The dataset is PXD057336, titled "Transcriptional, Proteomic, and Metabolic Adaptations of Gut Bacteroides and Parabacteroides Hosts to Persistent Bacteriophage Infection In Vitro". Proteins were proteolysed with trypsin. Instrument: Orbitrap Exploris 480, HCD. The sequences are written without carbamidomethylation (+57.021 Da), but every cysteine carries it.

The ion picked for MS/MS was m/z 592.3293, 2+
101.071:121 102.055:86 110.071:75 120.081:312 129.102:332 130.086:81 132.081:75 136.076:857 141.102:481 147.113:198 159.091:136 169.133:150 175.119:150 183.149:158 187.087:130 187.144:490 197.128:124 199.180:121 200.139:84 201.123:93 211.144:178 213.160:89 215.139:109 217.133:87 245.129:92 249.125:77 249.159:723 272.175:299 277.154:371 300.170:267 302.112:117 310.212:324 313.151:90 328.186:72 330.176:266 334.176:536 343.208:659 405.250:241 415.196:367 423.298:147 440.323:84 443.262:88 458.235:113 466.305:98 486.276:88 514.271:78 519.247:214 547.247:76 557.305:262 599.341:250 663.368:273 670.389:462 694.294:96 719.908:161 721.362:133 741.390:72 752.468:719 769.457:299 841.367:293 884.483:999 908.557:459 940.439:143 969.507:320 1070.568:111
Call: LWDVLVDPAR, probability 99%
Modifications: none; Elemental formula: C55H86N14O15; Explained intensity: 28%; Bond coverage: 8 of 9; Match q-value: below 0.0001
Explained peaks:
101.071 121 unknown
102.055 86 unknown
110.071 75 unknown
120.081 312 unknown
129.102 332 unknown
130.086 81 unknown
132.081 75 unknown
136.076 857 unknown
141.102 481 unknown
147.113 198 unknown
159.091 136 Imm-W
169.133 150 unknown
175.119 150 y1
183.149 158 unknown
187.087 130 unknown
187.144 490 unknown
197.128 124 unknown
199.180 121 unknown
200.139 84 unknown
201.123 93 unknown
211.144 178 unknown
213.160 89 unknown
215.139 109 unknown
217.133 87 unknown
245.129 92 unknown
249.125 77 unknown
249.159 723 unknown
272.175 299 a2
277.154 371 unknown
300.170 267 b2
302.112 117 unknown
310.212 324 unknown
313.151 90 unknown
328.186 72 int. DVL
330.176 266 unknown
334.176 536 unknown
343.208 659 y3
405.250 241 unknown
415.196 367 b3
423.298 147 unknown
440.323 84 unknown
443.262 88 unknown
458.235 113 y4
466.305 98 unknown
486.276 88 unknown
514.271 78 b4
519.247 214 unknown
547.247 76 unknown
557.305 262 y5
599.341 250 unknown
663.368 273 unknown
670.389 462 y6
694.294 96 unknown
719.908 161 unknown
721.362 133 unknown
741.390 72 unknown
752.468 719 unknown
769.457 299 y7
841.367 293 unknown
884.483 999 y8
908.557 459 unknown
940.439 143 unknown
969.507 320 unknown
1070.568 111 y9